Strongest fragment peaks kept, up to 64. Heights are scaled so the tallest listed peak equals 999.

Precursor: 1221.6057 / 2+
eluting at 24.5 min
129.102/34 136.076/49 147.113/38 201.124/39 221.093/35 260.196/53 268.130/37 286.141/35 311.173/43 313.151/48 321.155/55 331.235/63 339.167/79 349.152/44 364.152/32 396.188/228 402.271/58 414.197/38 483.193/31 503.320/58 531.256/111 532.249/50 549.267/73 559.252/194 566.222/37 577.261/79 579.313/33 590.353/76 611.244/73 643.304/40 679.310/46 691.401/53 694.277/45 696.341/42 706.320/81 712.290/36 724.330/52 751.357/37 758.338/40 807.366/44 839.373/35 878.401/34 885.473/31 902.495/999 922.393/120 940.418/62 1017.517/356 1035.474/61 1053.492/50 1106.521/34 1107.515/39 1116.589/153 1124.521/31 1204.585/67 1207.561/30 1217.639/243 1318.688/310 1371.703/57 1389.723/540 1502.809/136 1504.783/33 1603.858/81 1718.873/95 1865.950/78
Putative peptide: EVGAGYFDTIATTVDPNTSTAALK
Confidence: 99%
Elemental formula: C107H168N26O39
Calculated monoisotopic mass: 2441.1962 Da
Matched intensity: 84%
Bond coverage: 19 of 23
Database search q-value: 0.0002
Order not fixed by the main ion series: E1-G3, A4-G5, P16-N17
Marked peaks: 129.102 y1-H2O, 136.076 Y immonium, 147.113 y1, 201.124 a2, 221.093 int. GY, 260.196 y2, 268.130 b3-H2O, 286.141 b3, 313.151 int. PNT, 331.235 y3, 339.167 b4-H2O, 349.152 int. GAGY, 364.152 int. FDT, 396.188 b5-H2O, 402.271 y4, 414.197 b5, 503.320 y5, 549.267 a6, 559.252 b6-H2O, 577.261 b6, 590.353 y6, 691.401 y7, 696.341 a7, 706.320 b7-H2O, 724.330 b7, 885.473 y9-NH3, 902.495 y9, 922.393 b9-H2O, 1017.517 y10, 1035.474 b10-H2O, 1053.492 b10, 1106.521 b11-H2O, 1107.515 b11-H2O isotope, 1116.589 y11, 1124.521 b11, 1207.561 b12-H2O, 1217.639 y12, 1318.688 y13, 1371.703 y14-H2O, 1389.723 y14, 1502.809 y15, 1603.858 y16, 1718.873 y17, 1865.950 y18

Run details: Digestion was done with trypsin. Instrument used: Q Exactive HF. Fragmentation used: HCD.